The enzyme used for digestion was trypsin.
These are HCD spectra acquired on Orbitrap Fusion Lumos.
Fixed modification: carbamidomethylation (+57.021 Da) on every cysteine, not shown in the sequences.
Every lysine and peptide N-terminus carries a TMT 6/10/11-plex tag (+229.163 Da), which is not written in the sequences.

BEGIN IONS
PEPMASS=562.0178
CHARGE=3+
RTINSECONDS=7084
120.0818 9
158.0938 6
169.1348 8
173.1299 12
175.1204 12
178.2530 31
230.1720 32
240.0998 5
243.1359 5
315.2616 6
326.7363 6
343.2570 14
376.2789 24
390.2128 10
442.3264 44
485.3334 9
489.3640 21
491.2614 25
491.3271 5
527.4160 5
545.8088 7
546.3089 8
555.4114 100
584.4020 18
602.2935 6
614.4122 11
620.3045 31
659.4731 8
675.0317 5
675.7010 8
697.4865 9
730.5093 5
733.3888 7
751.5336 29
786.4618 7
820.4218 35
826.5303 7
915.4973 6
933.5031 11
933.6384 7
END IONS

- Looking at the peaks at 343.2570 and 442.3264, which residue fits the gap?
  Difference 99.0694, in line with valine (V) (residue mass 99.0684).

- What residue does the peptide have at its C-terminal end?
  Arginine [R].

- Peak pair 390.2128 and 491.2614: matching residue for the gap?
  The match is threonine (T): gap 101.0486, residue mass 101.0477.

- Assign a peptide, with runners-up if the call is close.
  LVIPVLSLETGGTR
Confidence: 0.99

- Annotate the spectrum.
  y1-NH3: 158.09
y1: 175.12
whole tag: 230.17
internal-LE: 243.14
a1: 315.26
b1: 343.26
y4: 390.21
b2: 442.33
y5: 491.26
a3: 527.42
b3: 555.41
y6-H2O: 602.29
y6: 620.30
y7: 733.39
b5: 751.53
y8: 820.42
y9-H2O: 915.50
y9: 933.50
b7-H2O: 933.64
Likely co-fragmented peptide: ALAVLEQAGLIK (3+), giving y1 376.28, b3 485.33, y2 489.36, b4 584.40, y4 659.47, b5 697.49, y5 730.51, b6 826.53